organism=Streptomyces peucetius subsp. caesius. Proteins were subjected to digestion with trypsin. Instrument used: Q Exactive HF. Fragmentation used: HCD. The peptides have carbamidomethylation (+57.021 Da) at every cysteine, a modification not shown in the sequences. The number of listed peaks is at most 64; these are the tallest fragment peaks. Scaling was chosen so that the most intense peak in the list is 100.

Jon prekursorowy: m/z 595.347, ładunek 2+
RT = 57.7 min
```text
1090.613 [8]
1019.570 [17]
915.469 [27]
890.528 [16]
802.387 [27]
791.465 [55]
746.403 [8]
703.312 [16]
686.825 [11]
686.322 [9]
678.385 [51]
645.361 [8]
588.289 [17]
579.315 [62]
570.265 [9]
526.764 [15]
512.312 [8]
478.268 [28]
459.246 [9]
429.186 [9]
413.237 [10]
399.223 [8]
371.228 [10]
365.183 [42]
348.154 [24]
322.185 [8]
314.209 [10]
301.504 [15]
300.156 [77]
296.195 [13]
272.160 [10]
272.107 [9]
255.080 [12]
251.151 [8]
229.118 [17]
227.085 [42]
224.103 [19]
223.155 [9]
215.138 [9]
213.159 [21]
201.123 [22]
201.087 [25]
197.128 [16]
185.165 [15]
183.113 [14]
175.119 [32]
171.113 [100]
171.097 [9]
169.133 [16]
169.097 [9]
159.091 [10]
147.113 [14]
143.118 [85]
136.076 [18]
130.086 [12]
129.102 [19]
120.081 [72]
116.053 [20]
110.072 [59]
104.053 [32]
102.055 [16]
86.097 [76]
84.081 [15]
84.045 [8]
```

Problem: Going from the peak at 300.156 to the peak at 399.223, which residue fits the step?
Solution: The gap comes to 99.067. The residue that fits is valine (V), residue mass 99.068.

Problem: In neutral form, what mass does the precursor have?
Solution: 1188.679 Da. Working: subtract the proton mass 1.00728 from the m/z, then multiply by 2.

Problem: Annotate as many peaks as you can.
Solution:
84.045	imm(E-H2O)
84.081	imm(K-NH3)
86.097	imm(L/I)
102.055	imm(E)
129.102	y1-H2O+
130.086	y1-NH3+
143.118	a2+
147.113	y1+
159.091	imm(W)
171.113	b2+
183.113	internal-VT-H2O
185.165	internal-VL-CO
197.128	internal-TL-H2O
201.087	internal-AE
201.123	internal-VT
213.159	internal-VL
215.138	internal-TL
229.118	internal-EV
272.160	a3+
296.195	internal-LVT-H2O
300.156	b3+
314.209	internal-LVT
348.154	y2-NH3+
365.183	y2+
371.228	a4+
399.223	b4+
413.237	internal-AEVL
478.268	y3+
512.312	b5+
579.315	y4+
678.385	y5+
791.465	y6+
890.528	y7+
1019.570	y8+
1090.613	y9+

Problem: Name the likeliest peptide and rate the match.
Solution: VAEVLVTLW(+31.99)K, probability 0.90

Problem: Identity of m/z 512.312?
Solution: m/z 512.312 is due to b5+, that is, the first 5 residues (VAEVL), charge 1+.